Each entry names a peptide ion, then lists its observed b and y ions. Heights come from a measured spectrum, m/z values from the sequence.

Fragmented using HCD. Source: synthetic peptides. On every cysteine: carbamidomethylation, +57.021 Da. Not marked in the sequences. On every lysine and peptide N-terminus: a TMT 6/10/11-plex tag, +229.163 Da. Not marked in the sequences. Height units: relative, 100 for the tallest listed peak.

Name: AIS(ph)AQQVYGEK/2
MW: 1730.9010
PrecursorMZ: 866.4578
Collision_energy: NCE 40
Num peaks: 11
301.207 100 b(1)
376.276 53 y(1)
414.291 37 b(2)
505.318 13 y(2)
562.340 50 y(3)
725.403 48 y(4)
780.385 2 b(5)
824.472 19 y(5)
952.530 8 y(6)
1080.589 4 y(7)
1151.626 3 y(8)

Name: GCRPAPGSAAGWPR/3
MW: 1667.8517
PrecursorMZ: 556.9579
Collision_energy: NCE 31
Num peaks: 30
175.119 43 y(1)
272.172 19 y(2)
287.192 3 b(1)
293.658 22 y(5)²⁺
302.165 71 b(3)²⁺
386.210 19 b(5)²⁺
447.222 9 b(2)
449.730 47 y(9)²⁺
458.251 3 y(3)
463.247 7 b(7)²⁺
506.763 7 b(8)²⁺
515.273 24 y(4)
533.775 6 y(11)²⁺
542.282 23 b(9)²⁺
577.801 18 b(10)²⁺
586.310 64 y(5)
603.323 9 b(3)
606.311 92 b(11)²⁺
611.826 4 y(12)²⁺
657.347 17 y(6)
699.351 100 b(12)²⁺
744.379 17 y(7)
747.877 15 b(13)²⁺
771.413 6 b(5)
801.400 26 y(8)
898.453 95 y(9)
969.490 8 y(10)
1066.543 50 y(11)
1211.615 19 b(11)
1397.695 2 b(12)

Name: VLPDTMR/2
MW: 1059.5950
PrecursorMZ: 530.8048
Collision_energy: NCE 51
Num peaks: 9
175.119 100 y(1)
306.159 13 y(2)
329.239 90 b(1)
407.207 53 y(3)
442.323 62 b(2)
522.234 3 y(4)
619.287 8 y(5)
654.402 27 b(4)
732.371 4 y(6)

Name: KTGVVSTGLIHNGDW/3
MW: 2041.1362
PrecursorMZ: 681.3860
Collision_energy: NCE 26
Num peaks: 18
205.097 16 y(1)
294.218 2 b(1)²⁺
320.124 4 y(2)
344.742 2 b(2)²⁺
373.252 2 b(3)²⁺
422.786 18 b(4)²⁺
472.321 16 b(5)²⁺
491.188 14 y(4)
515.837 4 b(6)²⁺
566.361 8 b(7)²⁺
594.871 12 b(8)²⁺
628.247 37 y(5)
651.413 59 b(9)²⁺
707.955 100 b(10)²⁺
741.331 4 y(6)
776.485 29 b(11)²⁺
911.437 4 y(8)
1099.517 4 y(10)

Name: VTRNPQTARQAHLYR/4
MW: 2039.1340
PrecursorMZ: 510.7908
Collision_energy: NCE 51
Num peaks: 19
175.119 100 y(1)
293.697 26 b(3)²⁺
294.666 7 y(4)²⁺
329.239 38 b(1)
338.182 24 y(2)
350.719 11 b(4)²⁺
418.581 6 b(9)³⁺
430.286 20 b(2)
451.266 39 y(3)
461.267 8 b(10)³⁺
463.274 12 b(6)²⁺
513.798 9 b(7)²⁺
549.317 6 b(8)²⁺
586.387 6 b(3)
588.325 22 y(4)
627.367 13 b(9)²⁺
659.362 17 y(5)
670.863 7 y(11)²⁺
787.421 8 y(6)

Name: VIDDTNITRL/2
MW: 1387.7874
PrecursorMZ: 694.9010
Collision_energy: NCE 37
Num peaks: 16
288.203 9 y(2)
329.239 91 b(1)
389.251 13 y(3)
442.323 26 b(2)
502.335 9 y(4)
557.350 70 b(3)
629.354 30 b(9)²⁺
672.377 96 b(4)
717.425 100 y(6)
773.424 17 b(5)
832.452 48 y(7)
887.467 57 b(6)
947.479 26 y(8)
1000.551 13 b(7)
1060.563 35 y(9)
1101.599 9 b(8)